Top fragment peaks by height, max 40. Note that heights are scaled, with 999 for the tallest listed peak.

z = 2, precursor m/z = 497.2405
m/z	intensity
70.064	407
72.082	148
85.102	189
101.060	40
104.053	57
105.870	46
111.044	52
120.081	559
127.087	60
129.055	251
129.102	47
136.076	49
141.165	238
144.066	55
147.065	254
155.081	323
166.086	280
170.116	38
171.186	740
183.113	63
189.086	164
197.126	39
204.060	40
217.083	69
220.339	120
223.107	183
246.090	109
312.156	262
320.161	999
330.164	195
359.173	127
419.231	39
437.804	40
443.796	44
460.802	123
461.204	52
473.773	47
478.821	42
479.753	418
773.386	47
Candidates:
1. DTIMNVPGF (99%)
Calculated monoisotopic mass: 992.4637 Da | Backbone bonds with an ion: 7 of 8 | Taxon: Homo sapiens | Precursor neutral mass: 992.466 Da | Stretches of unproven order: D1-T2
Fragment assignments:
* 166.086 = y1
* 223.107 = y2
* 320.161 = y3
* 419.231 = y4
* 217.083 = b2
* 330.164 = b3
* 461.204 = b4
* 312.156 = b3-H2O
* 189.086 = a2
* 127.087 = internal-PG-CO
* 155.081 = internal-PG
* 246.090 = internal-MN
* 359.173 = internal-IMN
* 70.064 = Imm-P
* 72.082 = Imm-V
* 104.053 = Imm-M
* 120.081 = Imm-F

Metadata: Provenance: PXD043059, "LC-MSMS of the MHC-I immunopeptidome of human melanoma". This one is from Homo sapiens. Was there a digestion step? No, the peptides were measured without protease treatment. MS instrument: orbitrap.